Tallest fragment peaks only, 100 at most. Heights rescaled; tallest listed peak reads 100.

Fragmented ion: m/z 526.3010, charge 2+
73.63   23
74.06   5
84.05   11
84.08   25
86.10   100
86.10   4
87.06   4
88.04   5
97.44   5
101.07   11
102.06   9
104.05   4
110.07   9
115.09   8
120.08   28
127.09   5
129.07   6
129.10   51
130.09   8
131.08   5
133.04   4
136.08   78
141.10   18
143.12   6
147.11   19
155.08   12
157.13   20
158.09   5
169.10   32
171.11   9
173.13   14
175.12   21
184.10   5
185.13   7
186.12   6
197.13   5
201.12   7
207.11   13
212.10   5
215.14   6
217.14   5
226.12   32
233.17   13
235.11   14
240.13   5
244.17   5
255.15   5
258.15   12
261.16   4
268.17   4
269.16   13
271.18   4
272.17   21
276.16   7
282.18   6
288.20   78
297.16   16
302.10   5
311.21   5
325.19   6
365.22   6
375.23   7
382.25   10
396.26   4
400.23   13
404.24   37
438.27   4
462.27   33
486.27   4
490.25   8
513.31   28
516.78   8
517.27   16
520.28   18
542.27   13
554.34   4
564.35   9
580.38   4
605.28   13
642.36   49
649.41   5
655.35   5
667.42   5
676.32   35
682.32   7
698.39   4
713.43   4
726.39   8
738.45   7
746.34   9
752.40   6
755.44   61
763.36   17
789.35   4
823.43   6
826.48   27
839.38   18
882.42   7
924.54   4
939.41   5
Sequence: AGPALELQPR
Estimated probability: 99%
Formula: C46H78N14O14; Explained intensity: 33%; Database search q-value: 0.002; Precursor neutral mass: 1050.587 Da; Cleavage: one end was not made by the enzyme; Order not fixed by the main ion series: A1-G2
Peaks accounted for:
- 175.12: y1
- 272.17: y2
- 400.23: y3
- 513.31: y4
- 642.36: y5
- 755.44: y6
- 826.48: y7
- 462.27: y8^2
- 129.07: b2
- 226.12: b3
- 297.16: b4
- 158.09: y1-NH3
- 255.15: y2-NH3
- 101.07: a2
- 269.16: a4
- 282.18: int(PAL)
- 84.05: immonium E-H2O
- 86.10: immonium L/I
- 102.06: immonium E

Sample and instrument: Species sampled: Mus musculus. Digestion was done with trypsin. Note that the data were acquired on Q Exactive Plus with HCD fragmentation.